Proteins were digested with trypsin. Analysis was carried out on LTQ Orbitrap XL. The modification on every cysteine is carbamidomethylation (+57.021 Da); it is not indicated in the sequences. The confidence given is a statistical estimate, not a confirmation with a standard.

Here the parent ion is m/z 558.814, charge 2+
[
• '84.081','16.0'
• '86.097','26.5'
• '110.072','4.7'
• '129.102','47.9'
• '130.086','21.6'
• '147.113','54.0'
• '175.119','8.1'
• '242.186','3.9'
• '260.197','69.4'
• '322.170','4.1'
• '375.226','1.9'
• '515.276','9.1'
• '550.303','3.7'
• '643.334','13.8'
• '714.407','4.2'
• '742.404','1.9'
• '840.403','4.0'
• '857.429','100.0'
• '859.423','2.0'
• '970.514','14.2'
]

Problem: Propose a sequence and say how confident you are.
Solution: RNMIQVDLK
How sure: firm
Could also be: none found

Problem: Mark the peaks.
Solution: Imm-K-NH3 (84.081), Imm-L/I (86.097), y1-H2O (129.102), y1-NH3 (130.086), y1 (147.113), y2-H2O (242.186), y2 (260.197), b5++ (322.170), y3 (375.226), b4 (515.276), precursor-NH3++ (550.303), b5 (643.334), a6 (714.407), b6 (742.404), b7-NH3 (840.403), b7 (857.429), b8 (970.514)

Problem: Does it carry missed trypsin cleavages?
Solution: The peptide has 1, after R1.

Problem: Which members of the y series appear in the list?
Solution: y1, y2 and y3.

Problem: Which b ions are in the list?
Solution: b4, b5, b6, b7 and b8.